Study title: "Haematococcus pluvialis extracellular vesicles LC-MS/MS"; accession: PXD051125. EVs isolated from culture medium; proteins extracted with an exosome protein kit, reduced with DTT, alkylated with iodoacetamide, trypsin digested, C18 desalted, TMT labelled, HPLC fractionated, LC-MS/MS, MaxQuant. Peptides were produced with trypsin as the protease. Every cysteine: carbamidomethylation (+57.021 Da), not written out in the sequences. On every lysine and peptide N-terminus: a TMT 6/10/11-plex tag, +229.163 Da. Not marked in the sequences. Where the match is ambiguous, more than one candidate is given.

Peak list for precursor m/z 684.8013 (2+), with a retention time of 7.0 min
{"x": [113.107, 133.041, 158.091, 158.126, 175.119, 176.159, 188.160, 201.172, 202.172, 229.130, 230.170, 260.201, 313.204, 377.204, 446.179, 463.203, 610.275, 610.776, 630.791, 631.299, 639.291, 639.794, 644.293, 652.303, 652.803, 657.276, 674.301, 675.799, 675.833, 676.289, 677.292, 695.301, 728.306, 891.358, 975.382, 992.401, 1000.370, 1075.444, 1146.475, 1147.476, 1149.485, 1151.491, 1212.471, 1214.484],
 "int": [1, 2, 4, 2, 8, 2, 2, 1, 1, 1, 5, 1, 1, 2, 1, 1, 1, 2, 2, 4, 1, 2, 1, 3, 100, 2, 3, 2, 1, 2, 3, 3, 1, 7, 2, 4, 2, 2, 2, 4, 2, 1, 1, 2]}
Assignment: M(ox)TGCPNGCAR - confident, 99%
Theoretical neutral mass: 1367.5947 Da
Matched intensity: 77%
Order taken from the database: G3-C4, P5-N6, G7-A9
Matched peaks: 652.803 precursor-CH4SO++, 175.119 y1, 891.358 y8, 230.170 intact tag, 992.401 y9, 158.091 y1-NH3, 695.301 b4, 674.301 y6, 677.292 b4-H2O, 133.041 imm. C(cam), 975.382 y9-NH3, 377.204 b1, 676.289 precursor-NH3++, 657.276 y6-NH3, 675.799 precursor-H2O++, 463.203 y4, 229.130 y2-NH3, 446.179 y8++